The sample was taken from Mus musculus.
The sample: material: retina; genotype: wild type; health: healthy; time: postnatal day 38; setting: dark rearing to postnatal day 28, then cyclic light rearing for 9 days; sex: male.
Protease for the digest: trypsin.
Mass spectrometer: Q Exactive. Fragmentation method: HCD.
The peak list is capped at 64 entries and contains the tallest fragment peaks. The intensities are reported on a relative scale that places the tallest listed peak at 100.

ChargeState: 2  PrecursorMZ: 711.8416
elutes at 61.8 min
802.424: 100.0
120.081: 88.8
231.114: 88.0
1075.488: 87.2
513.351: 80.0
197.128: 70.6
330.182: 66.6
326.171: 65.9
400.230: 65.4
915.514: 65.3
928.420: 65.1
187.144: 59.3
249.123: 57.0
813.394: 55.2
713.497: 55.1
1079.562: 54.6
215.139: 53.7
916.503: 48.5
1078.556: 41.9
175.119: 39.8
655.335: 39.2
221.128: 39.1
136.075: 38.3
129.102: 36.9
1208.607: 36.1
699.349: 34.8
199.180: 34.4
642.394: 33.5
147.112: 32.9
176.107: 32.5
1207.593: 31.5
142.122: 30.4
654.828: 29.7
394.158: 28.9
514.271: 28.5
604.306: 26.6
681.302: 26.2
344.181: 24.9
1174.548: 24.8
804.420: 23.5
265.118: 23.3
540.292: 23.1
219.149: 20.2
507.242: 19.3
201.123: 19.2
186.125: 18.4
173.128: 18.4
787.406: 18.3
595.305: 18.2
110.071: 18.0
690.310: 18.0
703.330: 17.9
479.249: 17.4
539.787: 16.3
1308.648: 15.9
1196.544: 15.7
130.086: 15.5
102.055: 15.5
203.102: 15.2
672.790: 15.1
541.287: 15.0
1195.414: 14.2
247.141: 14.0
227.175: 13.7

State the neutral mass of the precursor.
That works out to 1421.669 Da: (m/z − 1.00728) × 2.

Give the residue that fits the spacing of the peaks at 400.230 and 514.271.
The separation is 114.041, consistent with asparagine (N) at residue mass 114.043.

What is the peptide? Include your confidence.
{"FTVFDNGQNPQR": "99%"}

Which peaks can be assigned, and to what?
120.081 -> Imm-F, 175.119 -> y1, 221.128 -> a2, 231.114 -> b2-18, 249.123 -> b2, 330.182 -> b3-18, 400.230 -> y3, 514.271 -> y4, 699.349 -> y6, 703.330 -> precursor-17^2+, 813.394 -> y7, 928.420 -> y8, 1075.488 -> y9, 1174.548 -> y10

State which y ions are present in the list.
y1, y3, y4, y6, y7, y8, y9 and y10.

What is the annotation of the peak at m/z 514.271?
m/z 514.271 is y4: the last 4 residues (NPQR), charge 1+.

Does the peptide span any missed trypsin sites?
Missed cleavages: none.

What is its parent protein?
Tubby-related protein 1 (Tulp1, Q9Z273), residues 380 to 391.